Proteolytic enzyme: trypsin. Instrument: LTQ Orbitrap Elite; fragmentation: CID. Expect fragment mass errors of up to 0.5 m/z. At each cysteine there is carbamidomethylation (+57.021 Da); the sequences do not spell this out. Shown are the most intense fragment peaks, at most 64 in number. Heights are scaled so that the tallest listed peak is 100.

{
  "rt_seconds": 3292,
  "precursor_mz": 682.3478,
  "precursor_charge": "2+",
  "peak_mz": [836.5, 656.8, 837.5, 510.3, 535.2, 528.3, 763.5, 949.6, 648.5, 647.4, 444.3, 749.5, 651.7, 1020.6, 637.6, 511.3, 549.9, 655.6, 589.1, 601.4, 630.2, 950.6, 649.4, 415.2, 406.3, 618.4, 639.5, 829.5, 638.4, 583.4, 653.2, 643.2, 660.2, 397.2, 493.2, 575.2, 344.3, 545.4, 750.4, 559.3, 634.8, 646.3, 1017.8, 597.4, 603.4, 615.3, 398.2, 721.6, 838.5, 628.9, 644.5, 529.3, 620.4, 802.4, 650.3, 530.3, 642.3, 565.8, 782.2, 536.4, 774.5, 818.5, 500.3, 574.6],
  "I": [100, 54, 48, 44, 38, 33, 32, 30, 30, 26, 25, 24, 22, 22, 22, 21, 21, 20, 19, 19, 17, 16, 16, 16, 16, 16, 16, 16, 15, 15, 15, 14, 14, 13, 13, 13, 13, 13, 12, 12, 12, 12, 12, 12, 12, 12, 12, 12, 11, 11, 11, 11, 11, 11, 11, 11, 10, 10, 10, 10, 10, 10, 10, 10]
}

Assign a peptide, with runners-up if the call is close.
TGGQALSTLECVK
ID confidence: secure
Other candidates: none

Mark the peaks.
344.3 (b4), 397.2 (b5-H2O), 406.3 (y3), 415.2 (b5), 510.3 (b6-H2O), 528.3 (b6), 529.3 (b6 isotope), 535.2 (y4), 536.4 (y4 isotope), 597.4 (b7-H2O), 603.4 (y11++), 615.3 (b7), 648.5 (y5), 649.4 (y5 isotope), 749.5 (y6), 750.4 (y6 isotope), 818.5 (y7-H2O), 829.5 (b9), 836.5 (y7), 837.5 (y7 isotope), 949.6 (y8), 950.6 (y8 isotope), 1020.6 (y9)